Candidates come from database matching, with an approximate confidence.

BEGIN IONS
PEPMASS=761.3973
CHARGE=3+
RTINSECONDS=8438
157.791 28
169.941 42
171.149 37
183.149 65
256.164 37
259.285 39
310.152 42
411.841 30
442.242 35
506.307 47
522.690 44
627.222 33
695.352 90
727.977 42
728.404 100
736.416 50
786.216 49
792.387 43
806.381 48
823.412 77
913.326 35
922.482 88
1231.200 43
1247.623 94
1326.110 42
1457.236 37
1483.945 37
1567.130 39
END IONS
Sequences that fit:
* VVGLHVMGPNAGDIVQGFAAAMK	0.90
Chemical formula: C101H164N28O28S2
Calculated mass: 2281.1711 Da
Mass error: -0.5 ppm
Share of listed intensity explained: 41%
Bonds covered: 7 of 22
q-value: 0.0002
From protein: Thioredoxin reductase 1, cytoplasmic (TXNRD1, A0A671WLF3)
Protein positions: 450-472
Species: Sparus aurata
Fragment assignments:
171.15  a2
256.16  b3
506.31  b5
695.35  y7
736.42  b7
806.38  y8-NH3
823.41  y8
922.48  y9
1247.62  b13

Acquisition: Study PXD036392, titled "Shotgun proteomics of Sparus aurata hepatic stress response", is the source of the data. Source organism: Sparus aurata. Recorded for this sample: material: liver; trial: net handling; time: 45 days. The peptides come from proteins digested with trypsin. The instrument used was Q Exactive.